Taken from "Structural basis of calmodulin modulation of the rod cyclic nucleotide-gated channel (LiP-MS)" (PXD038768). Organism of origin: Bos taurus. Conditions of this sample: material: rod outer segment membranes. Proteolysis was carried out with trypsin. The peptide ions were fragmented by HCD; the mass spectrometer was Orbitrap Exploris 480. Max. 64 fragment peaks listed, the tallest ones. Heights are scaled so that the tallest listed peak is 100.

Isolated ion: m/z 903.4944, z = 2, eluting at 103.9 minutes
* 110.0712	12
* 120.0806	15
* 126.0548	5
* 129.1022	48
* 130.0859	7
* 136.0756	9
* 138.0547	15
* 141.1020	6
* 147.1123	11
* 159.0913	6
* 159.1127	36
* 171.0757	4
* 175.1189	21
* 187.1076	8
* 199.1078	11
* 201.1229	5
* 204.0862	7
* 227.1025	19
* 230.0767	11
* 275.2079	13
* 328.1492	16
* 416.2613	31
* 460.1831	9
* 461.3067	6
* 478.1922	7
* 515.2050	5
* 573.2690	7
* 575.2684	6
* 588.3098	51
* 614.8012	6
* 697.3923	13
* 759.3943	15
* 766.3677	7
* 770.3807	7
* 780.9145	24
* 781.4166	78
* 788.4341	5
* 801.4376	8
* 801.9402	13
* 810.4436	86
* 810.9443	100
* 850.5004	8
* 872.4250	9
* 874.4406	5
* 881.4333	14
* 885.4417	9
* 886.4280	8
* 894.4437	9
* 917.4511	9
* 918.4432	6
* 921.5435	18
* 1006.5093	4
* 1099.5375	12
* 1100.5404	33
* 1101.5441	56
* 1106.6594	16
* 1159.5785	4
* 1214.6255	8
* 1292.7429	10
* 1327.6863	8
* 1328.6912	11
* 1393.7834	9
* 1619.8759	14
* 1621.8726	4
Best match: SVPETWK[+57.0215]AFLESVKK
Confidence: 90%
Modifications: carbamidomethylation on K7 | Chemical formula: C84H132N20O24 | Precursor mass error: +1.1 ppm | Backbone bonds with an ion: 9 of 14 | Measured neutral mass: 1804.974 Da | Order taken from the database: S1-V2, P3-E4, F9-E11, S12-V13
Marked peaks: 120.0806 F immonium, 129.1022 y1-H2O, 130.0859 y1-NH3, 147.1123 y1, 159.0913 W immonium, 159.1127 a2, 187.1076 b2, 275.2079 y2, 328.1492 PET internal, 461.3067 y4, 697.3923 y11(2+), 770.3807 PETWK[+57.0215]A internal, 801.4376 y13-H2O(2+), 801.9402 y13-NH3(2+), 810.4436 y13(2+), 810.9443 y13(2+) M+1, 850.5004 y7, 885.4417 b7, 921.5435 y8, 1106.6594 y9, 1292.7429 y10, 1327.6863 b11-H2O, 1328.6912 b11-H2O M+1, 1393.7834 y11, 1619.8759 y13